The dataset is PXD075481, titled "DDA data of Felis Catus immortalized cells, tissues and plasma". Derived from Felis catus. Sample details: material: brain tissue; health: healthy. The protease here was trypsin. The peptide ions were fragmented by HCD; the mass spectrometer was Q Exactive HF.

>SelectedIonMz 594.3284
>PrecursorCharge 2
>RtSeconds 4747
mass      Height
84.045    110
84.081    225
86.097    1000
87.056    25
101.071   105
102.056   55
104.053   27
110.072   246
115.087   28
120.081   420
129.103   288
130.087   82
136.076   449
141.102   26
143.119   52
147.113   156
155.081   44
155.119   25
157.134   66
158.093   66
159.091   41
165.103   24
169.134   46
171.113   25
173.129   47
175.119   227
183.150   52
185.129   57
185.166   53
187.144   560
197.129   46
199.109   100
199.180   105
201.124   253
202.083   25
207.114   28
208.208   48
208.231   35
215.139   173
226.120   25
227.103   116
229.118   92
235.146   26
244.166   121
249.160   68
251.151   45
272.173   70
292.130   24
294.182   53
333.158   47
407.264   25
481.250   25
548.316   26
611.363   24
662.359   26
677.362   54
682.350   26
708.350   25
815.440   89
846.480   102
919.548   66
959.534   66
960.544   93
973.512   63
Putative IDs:
- TLAYQGFIFK (probable)
Monoisotopic mass: 1186.6386 Da
Precursor mass error: +3.0 ppm
Intensity explained: 58%
Bond coverage: 5 of 9
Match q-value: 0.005
From protein: Exonuclease domain-containing protein (ERI3, A0ABI7ZPC0)
Protein's organism: Felis catus
Residues the ladder does not order: T1-L2, A3-Q5, G6-F7
Annotation: y1 (147.113) | y2 (294.182) | y3 (407.264) | y5 (611.363) | y8 (973.512) | b2 (215.139) | y1-H2O (129.103) | y1-NH3 (130.087) | b2-H2O (197.129) | a2 (187.144) | internal LA-CO (157.134) | internal LA (185.129) | internal YQ (292.130) | internal QGF (333.158) | Imm-Q-NH3 (84.045) | Imm-K-NH3 (84.081) | Imm-L/I (86.097) | Imm-Q (101.071) | Imm-F (120.081) | Imm-Y (136.076)